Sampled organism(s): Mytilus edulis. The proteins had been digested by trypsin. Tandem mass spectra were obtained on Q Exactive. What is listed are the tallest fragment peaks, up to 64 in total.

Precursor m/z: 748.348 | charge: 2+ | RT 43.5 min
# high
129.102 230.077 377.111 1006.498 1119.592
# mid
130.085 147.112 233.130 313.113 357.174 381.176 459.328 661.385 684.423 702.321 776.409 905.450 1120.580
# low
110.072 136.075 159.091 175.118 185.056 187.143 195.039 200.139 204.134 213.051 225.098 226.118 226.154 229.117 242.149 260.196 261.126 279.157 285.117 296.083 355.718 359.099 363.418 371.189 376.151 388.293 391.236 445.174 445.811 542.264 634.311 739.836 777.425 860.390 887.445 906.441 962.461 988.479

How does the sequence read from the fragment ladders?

Precursor m/z = 748.348, charge = 2+, neutral mass = 1494.681 Da.

With water plus a proton (19.018) as the starting point, the y ladder from the C-terminus reads:
y1 147.112: +128.094 = K
y2 260.196: +113.084 = L/I
y3 388.293: +128.097 = K
y4 459.328: +71.035 = A
y6 661.385: +202.057 = a gap, perhaps D + S
y7 776.409: +115.024 = D
y8 905.450: +129.041 = E
y9 1006.498: +101.048 = T
y10 1119.592: +113.094 = L/I
Delta mass, final y ion to intact peptide (MH+): 376.10 = residues left unassigned

Series: b; read from: N-terminus; start: a proton (1.007):
b2 230.077: +229.070 = a gap, perhaps D + N
b3 377.111: +147.034 = M(+15.99)

Result: [gap 229.070]M[Oxidation]LTED[gap 202.057]AKLK, incomplete where a mass is shown. Leu and Ile weigh the same, so both are written L.

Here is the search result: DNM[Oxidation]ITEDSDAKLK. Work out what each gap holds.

DN accounts for the 229.070 gap (calc. 229.070).
SD accounts for the 202.057 gap (calc. 202.059).
The peptide's calculated mass is 1494.687 Da.

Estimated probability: 99%
Peaks accounted for:
- 129.102: y1-H2O+
- 130.085: y1-NH3+
- 147.112: y1+
- 200.139: int. AK
- 213.051: b2-NH3+
- 230.077: b2+
- 233.130: int. M[Oxidation]I-CO
- 260.196: y2+
- 261.126: int. M[Oxidation]I
- 313.113: b3-CH4SO+
- 359.099: b3-H2O+
- 377.111: b3+
- 388.293: y3+
- 459.328: y4+
- 661.385: y6+
- 739.836: precursor-NH3++
- 776.409: y7+
- 887.445: y8-H2O+
- 905.450: y8+
- 988.479: y9-H2O+
- 1006.498: y9+
- 1119.592: y10+